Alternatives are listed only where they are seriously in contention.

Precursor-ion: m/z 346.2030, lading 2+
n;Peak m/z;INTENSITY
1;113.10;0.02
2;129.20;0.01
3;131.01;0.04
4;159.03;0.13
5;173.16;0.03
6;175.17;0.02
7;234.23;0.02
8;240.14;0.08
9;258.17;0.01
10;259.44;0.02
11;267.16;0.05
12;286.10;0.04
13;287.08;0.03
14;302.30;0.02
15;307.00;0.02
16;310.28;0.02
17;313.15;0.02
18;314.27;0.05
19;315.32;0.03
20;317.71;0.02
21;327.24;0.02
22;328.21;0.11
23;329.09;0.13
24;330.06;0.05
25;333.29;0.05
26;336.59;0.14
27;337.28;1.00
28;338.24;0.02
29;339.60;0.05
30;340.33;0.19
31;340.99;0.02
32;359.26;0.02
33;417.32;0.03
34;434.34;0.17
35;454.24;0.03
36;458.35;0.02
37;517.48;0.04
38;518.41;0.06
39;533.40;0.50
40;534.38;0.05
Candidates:
  GTVTVSK - very high
Modifications: none
Calculated mass: 690.3912 Da
Observed mass: 690.391 Da
Order taken from the database: S6-K7
Marked peaks:
337.28  precursor-H2O^2
533.40  y5
434.34  y4
159.03  b2
240.14  b3-H2O
534.38  y5 13C
333.29  y3
417.32  y4-NH3
234.23  y2
458.35  b5
317.71  y6^2
359.26  b4

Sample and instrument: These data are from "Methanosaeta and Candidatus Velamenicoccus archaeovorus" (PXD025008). Conditions of this sample: run type: fraction series; organism: Methanosaeta and Candidatus Velamenicoccus archaeovorus (enrichment culture); material: cells; medium: methanogenic medium with limonene as carbon source; fraction: gel slice 10. Enzyme used for proteolysis: trypsin. Acquired on LTQ Orbitrap Velos with CID. Fragment m/z values are accurate only to about 0.5.